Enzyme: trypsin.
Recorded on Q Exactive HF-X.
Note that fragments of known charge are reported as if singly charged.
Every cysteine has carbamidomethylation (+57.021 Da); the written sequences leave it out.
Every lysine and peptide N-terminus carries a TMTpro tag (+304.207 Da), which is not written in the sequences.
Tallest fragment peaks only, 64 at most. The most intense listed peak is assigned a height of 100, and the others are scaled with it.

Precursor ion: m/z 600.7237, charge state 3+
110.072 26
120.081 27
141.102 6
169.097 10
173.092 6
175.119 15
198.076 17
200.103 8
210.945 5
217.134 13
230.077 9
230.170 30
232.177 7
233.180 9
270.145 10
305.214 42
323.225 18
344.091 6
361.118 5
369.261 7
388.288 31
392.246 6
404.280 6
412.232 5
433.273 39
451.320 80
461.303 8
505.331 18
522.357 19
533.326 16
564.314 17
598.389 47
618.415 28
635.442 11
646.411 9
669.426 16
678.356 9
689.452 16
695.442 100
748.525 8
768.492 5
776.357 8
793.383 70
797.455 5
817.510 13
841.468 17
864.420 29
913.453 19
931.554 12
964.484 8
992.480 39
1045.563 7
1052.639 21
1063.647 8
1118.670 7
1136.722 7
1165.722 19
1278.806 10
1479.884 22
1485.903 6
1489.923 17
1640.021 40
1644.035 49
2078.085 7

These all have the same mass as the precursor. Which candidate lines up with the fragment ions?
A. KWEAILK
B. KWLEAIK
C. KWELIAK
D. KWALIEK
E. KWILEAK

Choice C, KWELIAK. Series b and y, matched ions: 5 for A, 5 for B, 9 for C, 3 for D and 5 for E.

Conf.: 99%
What each peak is: [(451.320, "y1"), (305.214, "intact tag"), (618.415, "y3-NH3"), (1052.639, "b3"), (522.357, "y2"), (1165.722, "b4"), (505.331, "y2-NH3"), (635.442, "y3"), (1278.806, "b5"), (748.525, "y4"), (1063.647, "y6"), (369.261, "b1 2+")]